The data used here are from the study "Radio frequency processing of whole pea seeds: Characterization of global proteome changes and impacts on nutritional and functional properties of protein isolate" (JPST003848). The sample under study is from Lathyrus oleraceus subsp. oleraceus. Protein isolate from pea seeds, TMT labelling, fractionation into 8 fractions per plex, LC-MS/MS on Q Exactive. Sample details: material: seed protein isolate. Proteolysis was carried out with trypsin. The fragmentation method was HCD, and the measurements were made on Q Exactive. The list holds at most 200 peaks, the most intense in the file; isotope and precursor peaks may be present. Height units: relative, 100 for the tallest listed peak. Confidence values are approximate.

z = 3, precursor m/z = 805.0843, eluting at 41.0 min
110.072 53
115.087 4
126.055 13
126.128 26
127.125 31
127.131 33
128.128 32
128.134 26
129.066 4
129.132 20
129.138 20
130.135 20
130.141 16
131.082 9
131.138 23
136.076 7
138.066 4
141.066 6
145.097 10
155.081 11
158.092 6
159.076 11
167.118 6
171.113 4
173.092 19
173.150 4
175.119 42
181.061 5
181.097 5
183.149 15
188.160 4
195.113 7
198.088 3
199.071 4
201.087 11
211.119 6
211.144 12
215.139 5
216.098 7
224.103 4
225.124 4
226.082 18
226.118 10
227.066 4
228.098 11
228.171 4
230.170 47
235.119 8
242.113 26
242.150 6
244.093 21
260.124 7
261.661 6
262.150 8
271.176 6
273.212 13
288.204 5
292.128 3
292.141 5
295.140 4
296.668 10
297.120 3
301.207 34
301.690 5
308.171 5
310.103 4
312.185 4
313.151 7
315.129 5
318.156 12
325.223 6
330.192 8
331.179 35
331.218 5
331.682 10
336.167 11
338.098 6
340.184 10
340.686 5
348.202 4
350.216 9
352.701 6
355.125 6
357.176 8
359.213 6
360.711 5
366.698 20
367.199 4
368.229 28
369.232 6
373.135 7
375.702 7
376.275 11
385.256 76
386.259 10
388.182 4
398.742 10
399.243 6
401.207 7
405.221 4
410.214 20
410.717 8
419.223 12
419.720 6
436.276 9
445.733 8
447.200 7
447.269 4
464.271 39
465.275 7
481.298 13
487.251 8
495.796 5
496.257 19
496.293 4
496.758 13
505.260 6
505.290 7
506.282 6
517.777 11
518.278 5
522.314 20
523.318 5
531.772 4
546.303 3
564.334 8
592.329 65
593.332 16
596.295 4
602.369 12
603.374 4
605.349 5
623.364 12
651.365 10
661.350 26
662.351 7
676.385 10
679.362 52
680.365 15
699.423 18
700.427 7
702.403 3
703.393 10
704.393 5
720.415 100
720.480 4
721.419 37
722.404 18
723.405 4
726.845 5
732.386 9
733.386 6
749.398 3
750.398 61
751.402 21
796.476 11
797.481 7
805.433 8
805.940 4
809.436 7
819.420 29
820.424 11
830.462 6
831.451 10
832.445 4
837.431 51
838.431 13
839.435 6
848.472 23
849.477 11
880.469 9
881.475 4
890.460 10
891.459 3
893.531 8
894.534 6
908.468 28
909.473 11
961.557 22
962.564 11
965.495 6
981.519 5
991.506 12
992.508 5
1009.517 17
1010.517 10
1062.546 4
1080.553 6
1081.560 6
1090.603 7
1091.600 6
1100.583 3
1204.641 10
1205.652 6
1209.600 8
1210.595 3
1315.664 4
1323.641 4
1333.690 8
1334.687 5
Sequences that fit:
- [TMT6plex]-AYQSASATAENELQPTHPIR: confident
Modifications: a TMT 6/10/11-plex tag on the N-terminus; Error: +3.1 ppm; Intensity explained: 75%; Cleavages seen: 19 of 19; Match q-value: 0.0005; Protein match: 14-3-3 protein 9 (KIW84_056672, A0A9D4X3V0); Residues: 155-174; Taxon: Pisum sativum; Order not shown by the fragments: none
Peaks accounted for:
  720.415 y6
  385.256 y3
  592.329 b3
  750.398 b5
  110.072 imm(H)
  679.362 b4
  837.431 b6
  230.170 intact tag
  175.119 y1
  464.271 b2
  721.419 y6 13C
  301.207 b1
  127.131 tag reporter
  128.128 tag reporter
  127.125 tag reporter
  819.420 b6-H2O
  908.468 b7
  368.229 y3-NH3
  126.128 tag reporter
  128.134 tag reporter
  242.113 internal SAT-H2O
  661.350 b4-H2O
  848.472 y7
  131.138 tag reporter
  961.557 y8
  751.402 b5 13C
  244.093 internal EN
  129.132 tag reporter
  129.138 tag reporter
  130.135 tag reporter
  522.314 y4
  173.092 internal AT
  722.404 a5
  226.082 internal EN-H2O
  1009.517 b8
  130.141 tag reporter
  593.332 b3 13C
  680.365 b4 13C
  183.149 internal PI-CO
  838.431 b6 13C
  273.212 a1
  211.144 internal PI
  318.156 internal PTH-H2O
  623.364 y5
  991.506 b8-H2O
  155.081 internal AT-H2O
  909.473 b7 13C
  201.087 internal AE
  336.167 internal PTH
  849.477 y7 13C
  820.424 b6-H2O 13C
  962.564 y8 13C
  159.076 internal SA
  386.259 y3 13C
  890.460 b7-H2O
  703.393 y6-NH3
  651.365 a4
  226.118 internal QP
  1010.517 b8 13C
  1204.641 y10
  831.451 y7-NH3
  145.097 internal AT-CO
  880.469 a7
  732.386 b5-H2O
  436.276 a2
  131.082 internal SA-CO
  1209.600 b10
  235.119 internal HP
  564.334 a3
  357.176 internal NEL
  1333.690 y11
  809.436 a6
  662.351 b4-H2O 13C
  136.076 imm(Y)
  1090.603 y9
  373.135 internal ENE
  505.290 y4-NH3
  216.098 internal QS
  260.124 internal SAT
  465.275 b2 13C
  261.661 y4++
  1091.600 y9 13C
  271.176 y2-NH3
  830.462 y7-H2O
  242.150 internal LQ
  355.125 internal ENE-H2O
  1080.553 b9
  733.386 b5-H2O 13C
  369.232 y3-NH3 13C
  1081.560 b9 13C
  141.066 internal SA-H2O
  839.435 b6 13C2
  158.092 y1-NH3
  1205.652 y10 13C
  523.318 y4 13C
  315.129 internal AEN
  992.508 b8-H2O 13C
  704.393 y6-NH3 13C
  605.349 y5-H2O
  360.711 y6++
  1334.687 y11 13C
  981.519 a8
  288.204 y2
  1062.546 b9-H2O
  1315.664 y11-H2O
  723.405 a5 13C
  1323.641 b11
  312.185 y5++
  348.202 internal HPI
  881.475 a7 13C
  1210.595 b10 13C
  546.303 internal PTHPI
  891.459 b7-H2O 13C
  198.088 internal QS-H2O
  297.120 internal AEN-H2O
  702.403 y6-H2O
  292.128 internal YQ